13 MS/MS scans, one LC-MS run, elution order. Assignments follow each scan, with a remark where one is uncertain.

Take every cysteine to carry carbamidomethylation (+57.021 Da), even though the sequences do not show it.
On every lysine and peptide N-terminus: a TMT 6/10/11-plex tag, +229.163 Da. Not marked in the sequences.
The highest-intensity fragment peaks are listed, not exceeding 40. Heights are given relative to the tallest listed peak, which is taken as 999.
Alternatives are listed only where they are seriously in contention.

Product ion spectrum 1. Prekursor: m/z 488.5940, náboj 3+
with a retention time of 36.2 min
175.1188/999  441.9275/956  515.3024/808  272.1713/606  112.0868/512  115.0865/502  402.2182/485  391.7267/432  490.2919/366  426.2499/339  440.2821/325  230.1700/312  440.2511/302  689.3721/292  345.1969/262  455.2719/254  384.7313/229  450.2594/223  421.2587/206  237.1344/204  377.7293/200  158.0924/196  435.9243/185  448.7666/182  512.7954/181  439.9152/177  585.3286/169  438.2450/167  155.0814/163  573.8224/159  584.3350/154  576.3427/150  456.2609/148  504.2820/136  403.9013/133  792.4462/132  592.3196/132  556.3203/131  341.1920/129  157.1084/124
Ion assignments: 175.1188 [y1 +R], 345.1969 [b1 +D], 402.2182 [b2 +G], 515.3024 [b3 +L], 384.7313 [b5++ +PR], 157.1084 [y1-H2O], 158.0924 [y1-NH3], 377.7293 [y6-H3PO4++], 426.2499 [b6-H2O++], 112.0868 [imm(R-NH3)], 230.1700 [cleaved tag]
Interpretation: DGLPRTPS(ph)RR
ID confidence: fair, 80%
Competing matches: DGLPRT(ph)PSRR (speculative, 15%)
Positional isomers that this scan does not fully resolve.
Taxon: Homo sapiens

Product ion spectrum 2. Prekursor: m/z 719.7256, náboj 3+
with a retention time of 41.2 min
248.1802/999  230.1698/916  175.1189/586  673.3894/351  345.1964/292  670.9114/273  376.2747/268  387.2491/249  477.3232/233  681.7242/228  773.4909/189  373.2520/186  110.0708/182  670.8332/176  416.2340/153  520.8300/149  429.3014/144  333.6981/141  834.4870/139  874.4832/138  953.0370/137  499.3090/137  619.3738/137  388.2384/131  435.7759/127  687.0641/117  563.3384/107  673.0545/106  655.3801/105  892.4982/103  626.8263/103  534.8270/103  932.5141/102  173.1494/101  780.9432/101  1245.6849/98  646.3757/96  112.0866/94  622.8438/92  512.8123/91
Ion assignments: 175.1189 [y1 +R], 499.3090 [y4 +PAR], 345.1964 [b1 +D], 416.2340 [b2 +A], 773.4909 [b3 +K], 387.2491 [b3++], 435.7759 [b4++ +P], 534.8270 [b6++ +PT], 563.3384 [b7++ +G], 655.3801 [b9++ +PS], 646.3757 [b9-H2O++], 780.9432 [b12-H3PO4++], 388.2384 [a2], 687.0641 [p-H3PO4+++], 112.0866 [imm(R-NH3)], 230.1698 [cleaved tag]
Interpretation: DAKPPTGPSPAT(ph)PARR
ID confidence: fair, 80%
Competing matches: DAKPPTGPS(ph)PATPARR (speculative, 15%)
Positional isomers that this scan does not fully resolve.
Taxon: Homo sapiens

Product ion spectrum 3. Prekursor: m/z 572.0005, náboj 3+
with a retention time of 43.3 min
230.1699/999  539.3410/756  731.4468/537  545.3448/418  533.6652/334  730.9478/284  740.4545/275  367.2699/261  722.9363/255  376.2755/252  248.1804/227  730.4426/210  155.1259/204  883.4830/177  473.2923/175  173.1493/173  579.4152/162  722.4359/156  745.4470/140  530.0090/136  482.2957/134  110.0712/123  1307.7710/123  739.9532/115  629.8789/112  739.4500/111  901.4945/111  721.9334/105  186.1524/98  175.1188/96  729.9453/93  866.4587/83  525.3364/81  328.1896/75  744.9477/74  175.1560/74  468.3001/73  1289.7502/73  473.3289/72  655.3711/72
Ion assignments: 376.2755 [y1 +K], 367.2699 [y2++ +K], 655.3711 [b4-H3PO4], 328.1896 [b4-H3PO4++], 883.4830 [b6-H3PO4], 539.3410 [p-H3PO4+++], 230.1699 [cleaved tag]
Interpretation: ERAS(ph)LDKK
ID confidence: good, 90%
Calculated monoisotopic mass: 1712.9795 Da | Precursor error: +0.1 ppm | Bonds covered: 2 of 7 | Taxon: Homo sapiens | Order not fixed by the main ion series: E1-D6

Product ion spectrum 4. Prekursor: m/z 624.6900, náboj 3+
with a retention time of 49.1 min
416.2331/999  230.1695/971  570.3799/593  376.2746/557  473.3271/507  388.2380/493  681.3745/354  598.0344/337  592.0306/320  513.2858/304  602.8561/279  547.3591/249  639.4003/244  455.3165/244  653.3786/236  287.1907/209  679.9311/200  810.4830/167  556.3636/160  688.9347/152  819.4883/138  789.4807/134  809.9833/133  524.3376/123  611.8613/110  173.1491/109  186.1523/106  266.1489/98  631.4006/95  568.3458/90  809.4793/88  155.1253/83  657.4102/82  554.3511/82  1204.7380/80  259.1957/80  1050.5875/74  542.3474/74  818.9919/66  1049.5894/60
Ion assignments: 376.2746 [y1 +K], 473.3271 [y2 +P], 570.3799 [y3 +P], 287.1907 [b1 +G], 416.2331 [b2 +E], 513.2858 [b3 +P], 681.3745 [b5 +PA], 568.3458 [b7++ +PK], 455.3165 [y2-H2O], 639.4003 [y4-H3PO4], 547.3591 [y6-H3PO4++], 631.4006 [y8-H3PO4++], 679.9311 [y9-H3PO4++], 602.8561 [b8-H3PO4++], 259.1957 [a1], 388.2380 [a2], 653.3786 [a5], 592.0306 [p-H3PO4+++], 266.1489 [internal PPA], 230.1695 [cleaved tag]
Interpretation: GEPPAPKS(ph)PPK
ID confidence: firm, 99%
Calculated monoisotopic mass: 1871.0526 Da | Precursor error: -2.4 ppm | Bonds covered: 8 of 10 | Taxon: Homo sapiens | Order not fixed by the main ion series: P4-A5, P6-K7

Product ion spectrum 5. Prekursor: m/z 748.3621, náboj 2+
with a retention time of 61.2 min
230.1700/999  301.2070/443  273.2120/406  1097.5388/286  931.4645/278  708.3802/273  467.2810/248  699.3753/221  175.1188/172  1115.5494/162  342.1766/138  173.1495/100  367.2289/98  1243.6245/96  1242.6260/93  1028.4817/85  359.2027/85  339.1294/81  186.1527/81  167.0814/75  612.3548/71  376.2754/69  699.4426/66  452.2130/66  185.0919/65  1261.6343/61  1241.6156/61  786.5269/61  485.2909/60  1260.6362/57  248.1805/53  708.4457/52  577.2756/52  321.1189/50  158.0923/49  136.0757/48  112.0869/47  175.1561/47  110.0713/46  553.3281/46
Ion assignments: 175.1188 [y1 +R], 359.2027 [y3 +PS], 577.2756 [y5 +MS], 931.4645 [y9], 301.2070 [b1 +A], 158.0923 [y1-NH3], 342.1766 [y3-NH3], 1097.5388 [y11-H3PO4], 467.2810 [b3-H3PO4], 708.3802 [b6-H3PO4], 273.2120 [a1], 699.3753 [p-H3PO4++], 167.0814 [internal PS-H2O], 185.0919 [internal PS], 112.0869 [imm(R-NH3)], 230.1700 [cleaved tag]
Interpretation: APS(ph)PSGLMSPSR
ID confidence: good, 95%
Calculated monoisotopic mass: 1494.7105 Da | Precursor error: -0.6 ppm | Bonds covered: 5 of 11 | Taxon: Homo sapiens | Order not fixed by the main ion series: P2-S3, P4-L7, M8-S9, P10-S11

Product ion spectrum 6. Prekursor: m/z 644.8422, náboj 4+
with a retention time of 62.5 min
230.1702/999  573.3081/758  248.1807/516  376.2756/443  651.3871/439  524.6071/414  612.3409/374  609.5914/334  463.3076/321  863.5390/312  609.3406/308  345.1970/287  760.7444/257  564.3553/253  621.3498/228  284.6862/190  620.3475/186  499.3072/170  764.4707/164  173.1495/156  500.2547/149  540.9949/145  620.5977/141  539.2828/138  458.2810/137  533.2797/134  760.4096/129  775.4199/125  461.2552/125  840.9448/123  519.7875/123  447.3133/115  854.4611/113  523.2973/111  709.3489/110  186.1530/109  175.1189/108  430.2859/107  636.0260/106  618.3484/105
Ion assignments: 376.2756 [y1 +K], 463.3076 [y2 +S], 564.3553 [y3 +T], 651.3871 [y4 +S], 764.4707 [y5 +L], 863.5390 [y6 +V], 540.9949 [y10+++], 345.1970 [b1 +D], 458.2810 [b2 +L], 573.3081 [b3 +D], 430.2859 [a2], 620.3475 [p-H3PO4++++], 230.1702 [cleaved tag], 620.5977 [p-H3PO4++++ M+1]
Interpretation: DLDTS(ph)DRKEDVLSTSK
ID confidence: fair, 70%
Competing matches: DLDT(ph)SDRKEDVLSTSK (speculative, 25%)
Positional isomers that this scan does not fully resolve.
Taxon: Homo sapiens

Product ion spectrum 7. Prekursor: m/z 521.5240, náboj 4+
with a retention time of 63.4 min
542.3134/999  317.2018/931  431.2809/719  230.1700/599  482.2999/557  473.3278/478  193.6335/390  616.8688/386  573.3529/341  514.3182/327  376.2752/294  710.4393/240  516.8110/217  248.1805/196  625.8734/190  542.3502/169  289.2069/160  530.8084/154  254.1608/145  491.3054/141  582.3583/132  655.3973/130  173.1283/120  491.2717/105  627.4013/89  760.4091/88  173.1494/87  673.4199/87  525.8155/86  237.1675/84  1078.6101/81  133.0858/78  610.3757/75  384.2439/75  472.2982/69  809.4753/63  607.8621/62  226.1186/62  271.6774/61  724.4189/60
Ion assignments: 376.2752 [y1 +K], 473.3278 [y2 +P], 237.1675 [y2++], 317.2018 [b1 +S], 542.3134 [b3 +PQ], 655.3973 [b4 +L], 542.3502 [y3-H3PO4], 271.6774 [y3-H3PO4++], 710.4393 [y5-H3PO4], 482.2999 [y7-H3PO4++], 525.8155 [y8-H3PO4++], 582.3583 [y9-H3PO4++], 724.4189 [b5-H3PO4], 289.2069 [a1], 514.3182 [a3], 627.4013 [a4], 226.1186 [internal PQ], 254.1608 [internal PR], 230.1700 [cleaved tag]
Interpretation: SPQLS(ph)LSPRPAS(ph)PK
ID confidence: good, 90%
Competing matches: SPQLSLS(ph)PRPAS(ph)PK (speculative, 10%)
Positional isomers that this scan does not fully resolve.
Calculated monoisotopic mass: 2082.0682 Da | Precursor error: -0.6 ppm | Bonds covered: 5 of 13 | Taxon: Homo sapiens | Order not fixed by the main ion series: P2-Q3, S5-S12

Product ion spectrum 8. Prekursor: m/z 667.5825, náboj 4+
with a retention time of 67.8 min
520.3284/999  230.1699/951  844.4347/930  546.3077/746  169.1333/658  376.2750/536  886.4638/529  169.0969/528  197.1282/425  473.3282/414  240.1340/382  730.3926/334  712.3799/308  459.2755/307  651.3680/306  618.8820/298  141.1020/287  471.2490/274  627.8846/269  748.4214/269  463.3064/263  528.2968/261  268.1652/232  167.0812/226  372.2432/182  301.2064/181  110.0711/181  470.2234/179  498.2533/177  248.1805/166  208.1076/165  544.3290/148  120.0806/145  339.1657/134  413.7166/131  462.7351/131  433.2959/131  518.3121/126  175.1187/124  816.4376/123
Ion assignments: 376.2750 [y1 +K], 463.3064 [y2 +S], 520.3284 [y3 +G], 651.3680 [y4 +M], 748.4214 [y5 +P], 301.2064 [b1 +A], 372.2432 [b2 +A], 459.2755 [b3 +S], 546.3077 [b4 +S], 730.3926 [b6 +PS], 844.4347 [b7 +N], 528.2968 [b4-H2O], 712.3799 [b6-H2O], 518.3121 [a4], 816.4376 [a7], 141.1020 [internal PA-CO], 169.0969 [internal PA], 169.1333 [internal PV-CO], 197.1282 [internal PV], 240.1340 [internal PAA], 268.1652 [internal PVA], 470.2234 [internal PVASD], 230.1699 [cleaved tag]
Interpretation: AASSPSNPAALPVASDSS(ph)PMGSK
ID confidence: tentative, 55%
Competing matches: AASSPSNPAALPVAS(ph)DSSPMGSK (speculative, 25%); AASSPSNPAALPVASDS(ph)SPMGSK (speculative, 20%)
Positional isomers that this scan does not fully resolve.
Taxon: Homo sapiens

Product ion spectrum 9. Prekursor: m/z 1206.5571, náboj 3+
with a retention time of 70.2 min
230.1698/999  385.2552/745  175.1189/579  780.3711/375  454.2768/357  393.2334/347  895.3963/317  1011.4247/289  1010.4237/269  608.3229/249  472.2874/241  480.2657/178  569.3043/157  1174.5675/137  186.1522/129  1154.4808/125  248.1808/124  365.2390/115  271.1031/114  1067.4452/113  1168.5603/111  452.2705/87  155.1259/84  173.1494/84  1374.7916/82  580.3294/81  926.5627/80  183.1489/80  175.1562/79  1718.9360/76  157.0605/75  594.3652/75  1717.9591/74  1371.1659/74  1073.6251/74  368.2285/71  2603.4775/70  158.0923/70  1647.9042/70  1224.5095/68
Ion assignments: 175.1189 [y1 +R], 385.2552 [y3 +PL], 393.2334 [b1 +Y], 480.2657 [b2 +S], 608.3229 [b3 +Q], 780.3711 [b5 +GD], 895.3963 [b6 +D], 1010.4237 [b7 +D], 1067.4452 [b8 +G], 1154.4808 [b9 +S], 158.0923 [y1-NH3], 368.2285 [y3-NH3], 454.2768 [y4-H3PO4], 569.3043 [y5-H3PO4], 926.5627 [y6-H3PO4], 1073.6251 [y7-H3PO4], 1374.7916 [y10-H3PO4], 365.2390 [a1], 452.2705 [a2], 580.3294 [a3], 230.1698 [cleaved tag], 1011.4247 [b7 M+1]
Interpretation: YSQGDDDGSSSSGGSSVAGSQSTLFKDS(ph)PLR
ID confidence: firm, 98%
Calculated monoisotopic mass: 3616.6572 Da | Precursor error: -2.1 ppm | Bonds covered: 10 of 30 | Taxon: Homo sapiens | Order not fixed by the main ion series: G4-D5, S10-S28, P29-L30

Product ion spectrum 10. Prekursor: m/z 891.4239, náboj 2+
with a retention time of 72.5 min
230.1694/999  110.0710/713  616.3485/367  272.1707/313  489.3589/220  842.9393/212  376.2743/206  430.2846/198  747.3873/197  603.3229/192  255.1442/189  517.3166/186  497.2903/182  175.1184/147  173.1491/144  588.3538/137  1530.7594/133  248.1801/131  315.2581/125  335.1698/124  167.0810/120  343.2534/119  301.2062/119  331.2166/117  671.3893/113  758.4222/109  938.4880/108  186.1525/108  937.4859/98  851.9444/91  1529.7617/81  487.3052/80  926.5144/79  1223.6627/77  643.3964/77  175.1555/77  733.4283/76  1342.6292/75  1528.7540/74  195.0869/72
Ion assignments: 175.1184 [y1 +R], 272.1707 [y2 +P], 603.3229 [y5 +PSF], 343.2534 [b1 +L], 430.2846 [b2 +S], 487.3052 [b3 +G], 616.3485 [b4 +E], 747.3873 [b5 +M], 255.1442 [y2-NH3], 937.4859 [y9-H3PO4], 315.2581 [a1], 588.3538 [a4], 230.1694 [cleaved tag], 938.4880 [y9-H3PO4 M+1]
Interpretation: LSGEMPPAS(ph)PSFPR
ID confidence: good, 90%
Calculated monoisotopic mass: 1780.8422 Da | Precursor error: -5.0 ppm | Bonds covered: 8 of 13 | Taxon: Homo sapiens | Order not fixed by the main ion series: P6-S9, P10-F12

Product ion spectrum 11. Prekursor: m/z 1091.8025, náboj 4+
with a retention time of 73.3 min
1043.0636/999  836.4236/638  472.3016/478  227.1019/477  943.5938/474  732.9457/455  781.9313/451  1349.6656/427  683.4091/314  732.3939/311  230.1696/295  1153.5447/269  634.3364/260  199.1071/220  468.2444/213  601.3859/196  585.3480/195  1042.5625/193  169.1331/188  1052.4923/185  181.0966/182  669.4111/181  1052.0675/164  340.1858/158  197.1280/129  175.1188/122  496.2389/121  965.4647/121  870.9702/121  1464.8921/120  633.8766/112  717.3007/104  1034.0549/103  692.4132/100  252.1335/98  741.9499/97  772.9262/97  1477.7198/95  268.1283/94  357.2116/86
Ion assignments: 175.1188 [y1 +R], 836.4236 [y7], 965.4647 [y8 +E], 1052.4923 [y9 +S], 1153.5447 [y10 +T], 1349.6656 [y12 +PV], 1477.7198 [y13 +Q], 634.3364 [b7++], 732.3939 [b9++ +PV], 781.9313 [b10++ +V], 943.5938 [b5-H3PO4], 472.3016 [b5-H3PO4++], 585.3480 [b7-H3PO4++], 633.8766 [b8-H3PO4++], 683.4091 [b9-H3PO4++], 732.9457 [b10-H3PO4++], 772.9262 [b10-H2O++], 169.1331 [internal PV-CO], 181.0966 [internal PT-H2O], 197.1280 [internal PV], 199.1071 [internal PT], 227.1019 [internal PE], 340.1858 [internal PEL], 468.2444 [internal PELQ], 496.2389 [internal PTAPE], 230.1696 [cleaved tag]
Interpretation: SSVKT(ph)PEPVVPTAPELQPSTSTDQPVTSEPTYQATR
ID confidence: tentative, 55%
Competing matches: S(ph)SVKTPEPVVPTAPELQPSTSTDQPVTSEPTYQATR (speculative, 20%); SS(ph)VKTPEPVVPTAPELQPSTSTDQPVTSEPTYQATR (speculative, 15%)
Positional isomers that this scan does not fully resolve.
Taxon: Homo sapiens

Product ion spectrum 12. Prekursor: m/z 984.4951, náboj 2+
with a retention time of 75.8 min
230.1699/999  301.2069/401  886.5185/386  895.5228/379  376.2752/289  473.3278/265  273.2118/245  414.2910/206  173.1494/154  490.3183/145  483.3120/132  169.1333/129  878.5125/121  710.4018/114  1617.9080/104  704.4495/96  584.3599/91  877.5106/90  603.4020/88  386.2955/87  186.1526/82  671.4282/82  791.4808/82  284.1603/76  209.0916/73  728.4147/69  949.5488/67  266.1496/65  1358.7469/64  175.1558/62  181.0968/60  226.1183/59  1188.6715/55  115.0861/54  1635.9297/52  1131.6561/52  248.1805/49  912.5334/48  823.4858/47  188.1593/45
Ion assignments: 376.2752 [y1 +K], 490.3183 [y2 +N], 603.4020 [y3 +L], 704.4495 [y4 +T], 791.4808 [y5 +S], 878.5125 [y6 +S], 949.5488 [y7 +A], 301.2069 [b1 +A], 414.2910 [b2 +I], 1131.6561 [y9-H3PO4], 1188.6715 [y10-H3PO4], 483.3120 [b3-H3PO4], 584.3599 [b4-H3PO4], 273.2118 [a1], 386.2955 [a2], 230.1699 [cleaved tag]
Interpretation: AIS(ph)TGS(ph)LASSTLNK
ID confidence: fair, 80%
Competing matches: AIS(ph)TGSLAS(ph)STLNK (speculative, 10%); AIST(ph)GS(ph)LASSTLNK (speculative, 5%)
Positional isomers that this scan does not fully resolve.
Taxon: Homo sapiens

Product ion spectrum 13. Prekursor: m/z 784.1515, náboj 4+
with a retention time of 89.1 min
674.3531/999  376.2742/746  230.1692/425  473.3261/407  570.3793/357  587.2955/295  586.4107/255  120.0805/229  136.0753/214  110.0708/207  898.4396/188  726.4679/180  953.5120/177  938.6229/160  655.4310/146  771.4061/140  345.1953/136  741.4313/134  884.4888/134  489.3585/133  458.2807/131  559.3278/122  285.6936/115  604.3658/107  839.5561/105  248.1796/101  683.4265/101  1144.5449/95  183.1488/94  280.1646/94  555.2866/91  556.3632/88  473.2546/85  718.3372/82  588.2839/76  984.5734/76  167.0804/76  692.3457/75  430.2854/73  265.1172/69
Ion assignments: 376.2742 [y1 +K], 489.3585 [y2 +L], 586.4107 [y3 +P], 345.1953 [b1 +D], 458.2807 [b2 +I], 559.3278 [b3 +T], 674.3531 [b4 +D], 771.4061 [b5 +P], 884.4888 [b6 +L], 655.4310 [y4-H3PO4], 726.4679 [y5-H3PO4], 839.5561 [y6-H3PO4], 938.6229 [y7-H3PO4], 953.5120 [b7-H2O], 430.2854 [a2], 110.0708 [imm(H)], 230.1692 [cleaved tag]
Interpretation: DITDPLSLNTCTDEGHVVLAS(ph)PLK
ID confidence: firm, 99%
Calculated monoisotopic mass: 3132.5820 Da | Precursor error: -1.6 ppm | Bonds covered: 9 of 23 | Taxon: Homo sapiens | Order not fixed by the main ion series: S7-S21

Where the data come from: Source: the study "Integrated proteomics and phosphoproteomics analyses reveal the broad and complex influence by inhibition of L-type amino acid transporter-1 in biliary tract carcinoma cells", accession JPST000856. Taxonomy: Homo sapiens. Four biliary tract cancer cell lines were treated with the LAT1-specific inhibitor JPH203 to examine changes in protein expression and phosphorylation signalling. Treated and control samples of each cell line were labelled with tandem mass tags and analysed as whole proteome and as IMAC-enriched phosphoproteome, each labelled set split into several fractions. Recorded for this sample: strain: HuCCT1; material: biliary tract cancer cells; extract: IMAC phosphopeptide enrichment. Proteins were proteolysed with trypsin. The spectra were recorded on Q Exactive.